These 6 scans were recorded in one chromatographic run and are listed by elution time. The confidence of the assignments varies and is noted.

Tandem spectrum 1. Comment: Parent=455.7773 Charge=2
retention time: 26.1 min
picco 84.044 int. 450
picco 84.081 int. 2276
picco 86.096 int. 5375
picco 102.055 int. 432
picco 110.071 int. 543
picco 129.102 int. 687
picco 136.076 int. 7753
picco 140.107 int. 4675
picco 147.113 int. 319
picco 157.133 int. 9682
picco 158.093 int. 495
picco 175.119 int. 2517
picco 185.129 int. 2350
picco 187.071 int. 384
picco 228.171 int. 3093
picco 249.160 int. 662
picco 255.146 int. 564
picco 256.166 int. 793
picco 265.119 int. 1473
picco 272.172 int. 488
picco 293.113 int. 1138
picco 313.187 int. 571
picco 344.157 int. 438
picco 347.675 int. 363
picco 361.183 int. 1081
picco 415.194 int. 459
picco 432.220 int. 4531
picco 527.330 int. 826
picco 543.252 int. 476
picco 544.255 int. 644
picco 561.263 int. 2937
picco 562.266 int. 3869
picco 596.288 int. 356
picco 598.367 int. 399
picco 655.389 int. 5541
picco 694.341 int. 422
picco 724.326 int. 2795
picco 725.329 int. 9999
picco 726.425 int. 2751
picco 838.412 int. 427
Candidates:
#1 K(prop)AGAAK(prop)PR (0.70)
#2 (prop)-KAGAAK(prop)PR (0.20)
Peak annotations, assuming the first:
157.133,a1
158.093,y1-NH3
175.119,y1
228.171,a2
255.146,y2-NH3
256.166,b2
272.172,y2
313.187,b3
527.330,y4
598.367,y5
655.389,y6
726.425,y7

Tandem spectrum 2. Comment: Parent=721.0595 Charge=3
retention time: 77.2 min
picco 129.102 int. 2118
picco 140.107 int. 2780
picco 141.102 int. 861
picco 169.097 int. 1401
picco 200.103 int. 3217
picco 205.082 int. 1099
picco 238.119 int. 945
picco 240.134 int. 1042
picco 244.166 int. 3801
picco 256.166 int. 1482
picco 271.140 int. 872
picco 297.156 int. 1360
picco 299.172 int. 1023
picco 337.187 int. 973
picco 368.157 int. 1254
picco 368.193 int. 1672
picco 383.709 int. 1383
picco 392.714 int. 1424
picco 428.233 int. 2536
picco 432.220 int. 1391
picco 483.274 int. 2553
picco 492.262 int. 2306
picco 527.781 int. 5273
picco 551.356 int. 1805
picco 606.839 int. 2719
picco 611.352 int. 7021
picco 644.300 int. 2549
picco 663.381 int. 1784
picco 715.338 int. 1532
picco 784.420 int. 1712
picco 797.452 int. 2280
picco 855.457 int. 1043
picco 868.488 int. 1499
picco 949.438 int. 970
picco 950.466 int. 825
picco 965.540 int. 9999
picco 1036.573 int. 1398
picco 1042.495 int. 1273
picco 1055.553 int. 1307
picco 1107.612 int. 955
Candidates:
#1 AK(prop)DQTK(prop)AQAAAPASVPAQAPK (0.75)
Peak annotations:
129.102,y1-H2O
141.102,internal-AP-CO
169.097,internal-AP
200.103,internal-AQ
240.134,internal-AAP
244.166,y2
256.166,b2
271.140,internal-AQA
297.156,internal-PAQ
368.193,internal-PAQA
383.709,b6-H2O++
392.714,b6++
428.233,b7++
483.274,y10++
492.262,b8++
527.781,b9++
611.352,y6
784.420,b6
797.452,y8
855.457,b7
868.488,y9
965.540,y10
1036.573,y11
1107.612,y12

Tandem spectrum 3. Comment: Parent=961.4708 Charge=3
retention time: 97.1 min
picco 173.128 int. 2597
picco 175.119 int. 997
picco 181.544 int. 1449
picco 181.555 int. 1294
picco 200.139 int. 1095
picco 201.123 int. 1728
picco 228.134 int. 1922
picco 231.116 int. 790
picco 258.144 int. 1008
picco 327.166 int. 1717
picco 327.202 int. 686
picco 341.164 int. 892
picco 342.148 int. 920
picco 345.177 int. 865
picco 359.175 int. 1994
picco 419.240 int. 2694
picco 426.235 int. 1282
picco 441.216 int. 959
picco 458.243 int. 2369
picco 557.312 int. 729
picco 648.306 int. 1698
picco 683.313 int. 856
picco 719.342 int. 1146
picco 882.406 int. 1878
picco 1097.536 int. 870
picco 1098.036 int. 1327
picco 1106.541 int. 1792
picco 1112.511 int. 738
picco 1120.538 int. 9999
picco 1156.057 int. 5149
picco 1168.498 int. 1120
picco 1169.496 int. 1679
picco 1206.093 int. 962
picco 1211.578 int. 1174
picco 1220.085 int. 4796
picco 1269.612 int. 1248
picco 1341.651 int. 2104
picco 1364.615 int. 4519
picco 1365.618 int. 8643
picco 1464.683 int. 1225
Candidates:
#1 SLGSVQAPSYGARPVSSAAS(fo)VYAGAGGSGSR (0.10)
#2 SLGSVQAPS(fo)YGARPVSSAASVYAGAGGSGSR (0.10)
#3 SLGSVQAPSYGARPVS(fo)SAASVYAGAGGSGSR (0.10)
#4 SLGSVQAPSYGARPVSS(fo)AASVYAGAGGSGSR (0.10)
Peak annotations, assuming the first:
173.128,a2
175.119,y1
200.139,internal-VQ-CO
201.123,b2
228.134,internal-VQ
258.144,b3
327.166,b4-H2O
345.177,b4
426.235,b5-H2O
648.306,y8
719.342,y9
882.406,y10
1120.538,y24++
1156.057,y25++
1211.578,y26-NH3++
1220.085,y26++
1269.612,y27++
1341.651,y29++

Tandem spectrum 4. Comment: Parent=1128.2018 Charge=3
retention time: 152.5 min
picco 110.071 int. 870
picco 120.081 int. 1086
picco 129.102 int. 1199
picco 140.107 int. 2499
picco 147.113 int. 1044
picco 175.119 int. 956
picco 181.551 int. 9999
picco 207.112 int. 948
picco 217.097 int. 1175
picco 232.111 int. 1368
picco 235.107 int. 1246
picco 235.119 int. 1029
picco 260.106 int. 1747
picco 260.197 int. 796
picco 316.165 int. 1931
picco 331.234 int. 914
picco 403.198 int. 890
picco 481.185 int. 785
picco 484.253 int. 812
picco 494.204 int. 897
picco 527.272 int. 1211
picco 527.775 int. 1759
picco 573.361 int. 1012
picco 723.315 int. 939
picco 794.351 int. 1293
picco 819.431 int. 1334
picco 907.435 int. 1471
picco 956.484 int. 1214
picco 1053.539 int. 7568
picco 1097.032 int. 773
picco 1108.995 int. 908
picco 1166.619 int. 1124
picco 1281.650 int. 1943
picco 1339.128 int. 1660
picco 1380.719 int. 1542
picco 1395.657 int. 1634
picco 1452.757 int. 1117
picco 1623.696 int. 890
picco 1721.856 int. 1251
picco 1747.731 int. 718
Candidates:
#1 FSVC(cam)VLGDQQHC(cam)DEAK(cam)AVDIPHMDIEALK (0.40)
#2 FSVC(cam)VLGDQQH(cam)C(cam)DEAKAVDIPHMDIEALK (0.15)
#3 FSVC(cam)VLGD(cam)QQHC(cam)DEAKAVDIPHMDIEALK (0.05)
#4 FSVC(cam)VLGDQQHC(cam)D(cam)EAKAVDIPHMDIEALK (0.05)
Peak annotations, assuming the first:
110.071,Imm-H
120.081,Imm-F
129.102,y1-H2O
147.113,y1
207.112,a2
217.097,b2-H2O
232.111,internal-VC(cam)-CO
235.107,b2
235.119,internal-PH
260.106,internal-VC(cam)
260.197,y2
316.165,b3-H2O
331.234,y3
481.185,internal-PHMD
494.204,b4
527.272,y9++
573.361,y5
723.315,internal-PHMDIE
819.431,y7
956.484,y8
1053.539,y9
1108.995,b19++
1166.619,y10
1281.650,y11
1339.128,y23++
1380.719,y12
1395.657,y24++

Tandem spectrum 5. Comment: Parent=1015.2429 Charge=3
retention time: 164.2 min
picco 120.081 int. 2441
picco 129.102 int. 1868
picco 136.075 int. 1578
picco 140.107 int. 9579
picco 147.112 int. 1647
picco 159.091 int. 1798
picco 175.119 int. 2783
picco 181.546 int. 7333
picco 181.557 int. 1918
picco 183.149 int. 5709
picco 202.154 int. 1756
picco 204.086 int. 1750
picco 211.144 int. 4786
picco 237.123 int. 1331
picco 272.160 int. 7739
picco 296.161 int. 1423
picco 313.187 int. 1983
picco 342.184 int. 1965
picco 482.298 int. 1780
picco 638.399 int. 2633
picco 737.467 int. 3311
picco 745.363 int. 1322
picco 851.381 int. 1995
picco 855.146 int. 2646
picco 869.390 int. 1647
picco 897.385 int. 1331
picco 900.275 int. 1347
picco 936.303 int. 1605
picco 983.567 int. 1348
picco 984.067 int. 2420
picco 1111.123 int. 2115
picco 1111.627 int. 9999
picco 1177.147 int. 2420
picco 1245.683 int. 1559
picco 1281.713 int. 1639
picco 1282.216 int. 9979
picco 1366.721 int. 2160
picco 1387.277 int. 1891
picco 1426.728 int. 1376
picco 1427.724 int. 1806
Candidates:
#1 SK(prop)PIPIMPASPQK(prop)GHAVNLLDVPVPVAR (0.40)
Peak annotations:
175.119,y1
272.160,b2
482.298,b4
638.399,y6
737.467,y7
983.567,y18++
984.067,y18++ isotope
1111.123,y21++
1281.713,y24++

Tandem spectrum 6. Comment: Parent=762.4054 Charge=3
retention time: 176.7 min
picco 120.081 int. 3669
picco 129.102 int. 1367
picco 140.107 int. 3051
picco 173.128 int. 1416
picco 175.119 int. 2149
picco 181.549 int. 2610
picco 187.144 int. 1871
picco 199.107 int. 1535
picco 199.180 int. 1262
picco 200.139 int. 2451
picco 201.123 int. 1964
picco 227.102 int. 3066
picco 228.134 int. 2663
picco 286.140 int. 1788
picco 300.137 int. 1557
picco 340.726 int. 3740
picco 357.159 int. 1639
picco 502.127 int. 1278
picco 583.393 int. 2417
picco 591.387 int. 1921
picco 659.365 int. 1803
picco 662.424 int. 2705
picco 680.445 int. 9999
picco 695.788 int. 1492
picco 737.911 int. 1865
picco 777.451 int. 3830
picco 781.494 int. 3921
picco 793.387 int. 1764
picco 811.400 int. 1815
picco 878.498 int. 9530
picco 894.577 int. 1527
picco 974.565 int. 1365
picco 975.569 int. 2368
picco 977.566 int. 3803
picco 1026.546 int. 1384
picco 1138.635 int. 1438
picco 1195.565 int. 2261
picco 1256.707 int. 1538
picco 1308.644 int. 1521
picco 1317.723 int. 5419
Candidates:
#1 LSPEPWTPETGLVTDAFK(prop)LK (0.40)
Peak annotations:
120.081,Imm-F
129.102,y1-H2O
173.128,a2
201.123,b2
591.387,y4
662.424,y5
737.911,y13++
777.451,y6
793.387,b7-H2O
811.400,b7
878.498,y7
977.566,y8
1195.565,b11
1308.644,b12

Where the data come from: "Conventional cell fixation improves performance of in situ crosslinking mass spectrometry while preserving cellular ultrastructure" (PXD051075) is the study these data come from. Organisms in this study: Escherichia coli and Homo sapiens. Sample conditions: strain: A549; material: cells; treatment: 4% formaldehyde fixation; dose: 1 mM labeling reagent; time: 30 min labeling; medium: Ham's F-12K with 10% FBS. The protease used was trypsin. How were the spectra acquired? On Orbitrap Eclipse, using HCD.